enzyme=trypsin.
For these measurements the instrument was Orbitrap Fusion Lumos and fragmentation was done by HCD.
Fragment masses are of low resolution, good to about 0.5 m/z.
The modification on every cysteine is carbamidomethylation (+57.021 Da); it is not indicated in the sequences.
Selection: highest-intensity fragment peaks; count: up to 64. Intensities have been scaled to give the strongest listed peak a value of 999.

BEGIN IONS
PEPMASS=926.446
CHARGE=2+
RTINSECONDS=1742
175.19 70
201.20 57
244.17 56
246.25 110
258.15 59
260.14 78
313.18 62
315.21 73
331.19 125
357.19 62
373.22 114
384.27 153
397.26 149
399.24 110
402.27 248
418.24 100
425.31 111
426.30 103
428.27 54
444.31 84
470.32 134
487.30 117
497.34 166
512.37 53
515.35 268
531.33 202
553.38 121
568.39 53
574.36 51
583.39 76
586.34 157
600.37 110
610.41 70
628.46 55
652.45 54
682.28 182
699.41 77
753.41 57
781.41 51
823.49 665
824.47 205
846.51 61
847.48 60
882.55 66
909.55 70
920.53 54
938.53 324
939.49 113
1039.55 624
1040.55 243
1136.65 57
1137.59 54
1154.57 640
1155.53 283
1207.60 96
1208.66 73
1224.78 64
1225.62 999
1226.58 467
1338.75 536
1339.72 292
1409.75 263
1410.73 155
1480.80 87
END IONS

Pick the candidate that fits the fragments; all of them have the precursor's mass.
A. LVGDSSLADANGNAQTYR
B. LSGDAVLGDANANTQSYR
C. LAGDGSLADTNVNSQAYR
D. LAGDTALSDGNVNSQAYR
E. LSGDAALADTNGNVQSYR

E, that is, LSGDAALADTNGNVQSYR.

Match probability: 99%
Fragment matches: [(175.19, "y(1)"), (201.20, "b(2)"), (258.15, "b(3)"), (373.22, "b(4)"), (425.31, "y(3)"), (444.31, "b(5)"), (487.30, "a(6)"), (497.34, "b(6)-H2O"), (515.35, "b(6)"), (553.38, "y(4)"), (568.39, "y(10)-H2O 2+"), (600.37, "a(7)"), (610.41, "b(7)-H2O"), (628.46, "b(7)"), (652.45, "y(5)"), (699.41, "b(8)"), (823.49, "y(7)"), (824.47, "y(7) isotope"), (920.53, "y(8)-NH3"), (1136.65, "y(10)-NH3"), (1207.60, "y(11)-NH3"), (1208.66, "y(11)-NH3 isotope"), (1224.78, "y(11)"), (1409.75, "b(15)-H2O")]